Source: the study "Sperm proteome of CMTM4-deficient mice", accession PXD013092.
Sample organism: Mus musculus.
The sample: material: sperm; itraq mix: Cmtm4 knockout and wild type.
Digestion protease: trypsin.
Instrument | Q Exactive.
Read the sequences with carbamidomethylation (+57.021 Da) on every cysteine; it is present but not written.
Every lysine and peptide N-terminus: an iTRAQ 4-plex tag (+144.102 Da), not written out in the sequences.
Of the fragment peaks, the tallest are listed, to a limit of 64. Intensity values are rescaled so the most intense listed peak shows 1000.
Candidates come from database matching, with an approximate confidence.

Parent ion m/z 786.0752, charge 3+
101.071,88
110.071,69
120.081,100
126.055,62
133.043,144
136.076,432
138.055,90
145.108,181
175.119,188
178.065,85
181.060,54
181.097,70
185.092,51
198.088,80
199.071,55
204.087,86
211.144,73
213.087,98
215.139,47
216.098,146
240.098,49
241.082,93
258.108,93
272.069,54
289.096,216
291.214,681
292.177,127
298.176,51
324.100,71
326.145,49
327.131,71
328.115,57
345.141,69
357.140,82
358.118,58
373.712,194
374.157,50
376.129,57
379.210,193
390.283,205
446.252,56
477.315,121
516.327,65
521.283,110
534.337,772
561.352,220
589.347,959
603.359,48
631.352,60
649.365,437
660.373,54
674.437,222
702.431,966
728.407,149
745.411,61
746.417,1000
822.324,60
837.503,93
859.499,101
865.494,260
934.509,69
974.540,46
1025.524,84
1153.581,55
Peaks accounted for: y1 (291.214), y2 (390.283), y3 (477.315), y4 (534.337), y5 (649.365), y6 (746.417), y6++ (373.712), y7 (859.499), b1 (292.177), b2 (379.210), b4 (589.347), b5 (702.431), b6 (865.494), b7 (1025.524), b8 (1153.581), y4-H2O (516.327), y5-H2O (631.352), y6-H2O (728.407), a4 (561.352), a5 (674.437), a6 (837.503), int. SP (185.092), int. QS-H2O (198.088), int. PL (211.144), int. PN(+0.98) (213.087), int. QS (216.098), int. QE-H2O (240.098), int. QE (258.108), int. CQ (289.096), int. SPL (298.176), int. YC (324.100), int. SQE-H2O (327.131), int. SQE (345.141), int. PN(+0.98)GS (357.140), int. CQS-H2O (358.118), int. CQS (376.129), imm. Q (101.071), imm. F (120.081), imm. C(cam) (133.043), imm. Y (136.076), tag ion (145.108)
Candidates, best first:
  FSPLLYCQSQELPN(+0.98)GSVK (prob. 0.99)
Modifications: deamidation on N14; Formula: C100[13C]6H166N24[15N]2O32S; Explained intensity: 85%; Cleavages seen: 14 of 17; Neutral mass: 2355.204 Da; Order not shown by the fragments: P3-L4, S9-E11